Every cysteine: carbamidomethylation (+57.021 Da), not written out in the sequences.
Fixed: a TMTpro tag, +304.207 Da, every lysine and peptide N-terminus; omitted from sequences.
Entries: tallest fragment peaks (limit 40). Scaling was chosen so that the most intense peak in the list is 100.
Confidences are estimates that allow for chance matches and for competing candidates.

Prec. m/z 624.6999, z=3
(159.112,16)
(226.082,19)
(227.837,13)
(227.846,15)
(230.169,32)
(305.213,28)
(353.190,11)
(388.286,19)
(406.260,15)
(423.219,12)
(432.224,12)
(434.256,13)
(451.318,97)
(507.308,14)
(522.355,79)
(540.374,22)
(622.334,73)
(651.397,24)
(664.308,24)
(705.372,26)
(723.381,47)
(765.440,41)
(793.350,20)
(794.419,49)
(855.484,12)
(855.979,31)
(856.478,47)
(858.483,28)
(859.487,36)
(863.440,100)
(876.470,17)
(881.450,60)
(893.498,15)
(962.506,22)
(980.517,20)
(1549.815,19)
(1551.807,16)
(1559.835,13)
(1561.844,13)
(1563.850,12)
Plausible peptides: {"EDDEPVKK": 0.99}
Modifications: only the fixed ones
Formula: C64[13C]21H141N13[15N]6O26
Error: -2.3 ppm
Explained intensity: 19%
Protein match: Hepatoma-derived growth factor-related protein 2 (HDGFL2, Q7Z4V5)
Location: 376-383
Species: Homo sapiens
Precursor neutral mass: 1871.078 Da
Order not shown by the fragments: P5-K7
Marked peaks:
y1+	451.318
y4++	540.374
b1+	434.256
b3+	664.308
b4+	793.350
a1+	406.260
whole tag	305.213

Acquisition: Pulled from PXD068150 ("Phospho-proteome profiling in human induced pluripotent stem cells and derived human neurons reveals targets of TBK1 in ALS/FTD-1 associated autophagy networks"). The analysed material came from Homo sapiens. Conditions of this sample: method: TMTpro 18-plex, Orbitrap HCD MS2. enzyme=trypsin. Acquired with HCD fragmentation.